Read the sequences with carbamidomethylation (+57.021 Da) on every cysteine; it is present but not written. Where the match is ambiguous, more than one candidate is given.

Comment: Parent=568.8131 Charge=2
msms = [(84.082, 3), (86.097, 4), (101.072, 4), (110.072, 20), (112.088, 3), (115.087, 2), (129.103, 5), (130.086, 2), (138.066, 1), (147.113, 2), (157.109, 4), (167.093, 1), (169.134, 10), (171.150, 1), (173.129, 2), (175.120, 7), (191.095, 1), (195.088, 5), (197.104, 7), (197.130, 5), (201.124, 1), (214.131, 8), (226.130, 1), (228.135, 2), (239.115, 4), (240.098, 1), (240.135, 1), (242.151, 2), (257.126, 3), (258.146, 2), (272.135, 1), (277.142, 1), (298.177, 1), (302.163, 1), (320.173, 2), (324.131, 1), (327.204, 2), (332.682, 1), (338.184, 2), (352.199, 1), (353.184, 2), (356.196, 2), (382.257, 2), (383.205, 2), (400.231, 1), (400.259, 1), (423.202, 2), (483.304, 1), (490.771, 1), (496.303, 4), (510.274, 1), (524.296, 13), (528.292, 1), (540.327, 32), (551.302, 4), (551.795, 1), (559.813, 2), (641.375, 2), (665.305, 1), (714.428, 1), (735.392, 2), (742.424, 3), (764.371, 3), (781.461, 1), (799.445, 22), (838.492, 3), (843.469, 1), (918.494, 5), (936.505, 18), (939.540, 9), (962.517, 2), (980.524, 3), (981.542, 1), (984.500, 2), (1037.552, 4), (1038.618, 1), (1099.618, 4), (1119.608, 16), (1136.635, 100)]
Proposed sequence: VTHGTLQPGAR
Assignment confidence: very strong, 99%
Close rivals: none
PTMs: none
Elemental formula: C48H81N17O15
Theoretical neutral mass: 1135.6098 Da
From protein: Alpha/beta hydrolase family protein (SRIMR7_31860, A0ABY3Z8Y9)
Protein positions: 109-119
Taxon: Streptomyces rimosus
Measured neutral mass: 1135.612 Da
Stretches of unproven order: P8-A10
Labelled peaks: 86.097 is imm(L/I), 101.072 is imm(Q), 110.072 is imm(H), 112.088 is imm(R-NH3), 157.109 is y_1-H2O, 173.129 is a_2, 175.120 is y_1, 201.124 is b_2, 320.173 is b_3-H2O, 338.184 is b_3, 383.205 is y_4-NH3, 400.231 is y_4, 510.274 is y_10-H2O²⁺, 528.292 is y_5, 559.813 is precursor-H2O²⁺, 641.375 is y_6, 742.424 is y_7, 799.445 is y_8, 918.494 is y_9-H2O, 936.505 is y_9, 962.517 is b_10, 1037.552 is y_10

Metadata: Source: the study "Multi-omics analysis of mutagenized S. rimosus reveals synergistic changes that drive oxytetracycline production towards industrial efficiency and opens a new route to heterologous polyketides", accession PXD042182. Organism(s): Streptomyces rimosus subsp. rimosus. Conditions of this sample: material: cells. The digestion used trypsin. Data were collected on Q Exactive HF. Charge deconvolution was applied to those fragments whose charge was readable.